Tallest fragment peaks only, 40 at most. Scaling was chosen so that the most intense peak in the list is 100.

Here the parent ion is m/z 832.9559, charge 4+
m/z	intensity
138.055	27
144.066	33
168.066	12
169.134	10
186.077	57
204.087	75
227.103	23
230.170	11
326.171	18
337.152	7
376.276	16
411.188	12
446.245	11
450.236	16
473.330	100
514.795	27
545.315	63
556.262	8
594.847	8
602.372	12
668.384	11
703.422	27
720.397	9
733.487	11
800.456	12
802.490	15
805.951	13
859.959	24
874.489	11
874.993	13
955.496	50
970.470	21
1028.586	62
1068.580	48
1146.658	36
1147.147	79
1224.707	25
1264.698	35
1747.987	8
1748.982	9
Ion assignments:
* 376.28 = y1
* 859.96 = y13++
* 594.85 = b6++
* 668.38 = b7++
* 805.95 = b9++
* 230.17 = whole tag
Top hit: [TMT6plex]-EK[TMT6plex]ETEIFFQPSQGYRPPPFSEK[TMT6plex]
Confidence: about even
Precursor neutral mass: 3327.794 Da

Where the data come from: The sample is from Rattus norvegicus. The sample: material: adenohypophysis; multiplexed conditions: negative control and GnRH (gonadorelin) treated. Proteolysis was carried out with trypsin. Setup: Q Exactive HF, HCD.